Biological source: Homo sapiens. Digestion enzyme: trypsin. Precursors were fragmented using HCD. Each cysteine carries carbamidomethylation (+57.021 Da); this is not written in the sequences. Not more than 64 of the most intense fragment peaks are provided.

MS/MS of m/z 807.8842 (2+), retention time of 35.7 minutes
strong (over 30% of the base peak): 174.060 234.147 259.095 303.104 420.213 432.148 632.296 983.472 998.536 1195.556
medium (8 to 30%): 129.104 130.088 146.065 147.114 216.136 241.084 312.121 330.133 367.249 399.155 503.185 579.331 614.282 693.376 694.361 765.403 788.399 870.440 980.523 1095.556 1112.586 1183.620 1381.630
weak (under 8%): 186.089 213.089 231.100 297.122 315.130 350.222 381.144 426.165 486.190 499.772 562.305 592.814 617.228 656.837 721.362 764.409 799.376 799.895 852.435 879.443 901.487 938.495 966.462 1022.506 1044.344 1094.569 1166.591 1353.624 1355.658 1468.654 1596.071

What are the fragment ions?
y1 at 147.114, y2 at 234.147, y4 at 420.213, y6 at 632.296, y7 at 788.399, y8 at 901.487, y9 at 998.536, y9++ at 499.772, y10 at 1112.586, y11 at 1183.620, b8 at 983.472, b10 at 1195.556, b12 at 1381.630, b13 at 1468.654, y1-H2O at 129.104, y1-NH3 at 130.088, y2-H2O at 216.136, y6-H2O at 614.282, y9-H2O at 980.523, y10-H2O at 1094.569, y10-NH3 at 1095.556, y11-NH3 at 1166.591, b8-NH3 at 966.462, parent-NH3++ at 799.376, int AN at 186.089, int PD at 213.089, int PLR at 367.249, int PDGE at 399.155, int PDGES at 486.190, int PLRPD at 579.331

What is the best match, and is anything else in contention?
[Carbamyl]-MEQANPLRPDGESK [almost certain, 99%]

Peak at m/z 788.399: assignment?
m/z 788.399 is due to y7, that is, the last 7 residues (RPDGESK), charge 1+.

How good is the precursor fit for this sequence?
The m/z calculates to 807.8807, so the error is +4.4 ppm.